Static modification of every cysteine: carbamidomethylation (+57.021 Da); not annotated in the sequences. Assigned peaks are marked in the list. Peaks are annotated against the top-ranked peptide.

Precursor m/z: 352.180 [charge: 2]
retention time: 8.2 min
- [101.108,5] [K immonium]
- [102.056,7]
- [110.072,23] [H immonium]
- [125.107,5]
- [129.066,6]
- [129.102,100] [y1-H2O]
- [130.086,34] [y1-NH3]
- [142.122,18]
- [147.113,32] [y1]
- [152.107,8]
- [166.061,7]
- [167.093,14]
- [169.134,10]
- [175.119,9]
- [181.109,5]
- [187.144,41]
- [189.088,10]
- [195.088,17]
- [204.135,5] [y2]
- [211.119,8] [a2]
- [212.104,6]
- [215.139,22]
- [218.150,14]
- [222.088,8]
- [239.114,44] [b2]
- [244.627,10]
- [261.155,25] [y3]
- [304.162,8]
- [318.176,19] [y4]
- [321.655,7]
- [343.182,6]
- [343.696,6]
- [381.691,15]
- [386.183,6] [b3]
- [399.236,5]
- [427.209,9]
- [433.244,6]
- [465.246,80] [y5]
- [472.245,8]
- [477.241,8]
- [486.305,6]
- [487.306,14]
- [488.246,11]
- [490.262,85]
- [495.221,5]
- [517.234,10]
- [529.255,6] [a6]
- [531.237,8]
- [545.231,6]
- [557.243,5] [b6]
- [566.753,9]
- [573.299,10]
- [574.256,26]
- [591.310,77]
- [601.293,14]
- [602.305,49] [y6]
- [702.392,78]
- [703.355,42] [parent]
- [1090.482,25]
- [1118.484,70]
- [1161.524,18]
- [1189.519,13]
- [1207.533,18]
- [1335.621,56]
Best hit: THFGGGK
Reliability: 0.99
Molecular formula: C31H46N10O9 | Precursor neutral mass: 702.345 Da

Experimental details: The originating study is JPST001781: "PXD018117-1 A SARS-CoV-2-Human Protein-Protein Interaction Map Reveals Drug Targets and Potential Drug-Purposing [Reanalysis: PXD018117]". Affinity-purification mass spectrometry was used to map physical interactions between 26 SARS-CoV-2 proteins, used as baits, and human host proteins in cultured human cells, to find druggable host factors. Protease for the digest: trypsin. Instrument = Q Exactive Plus.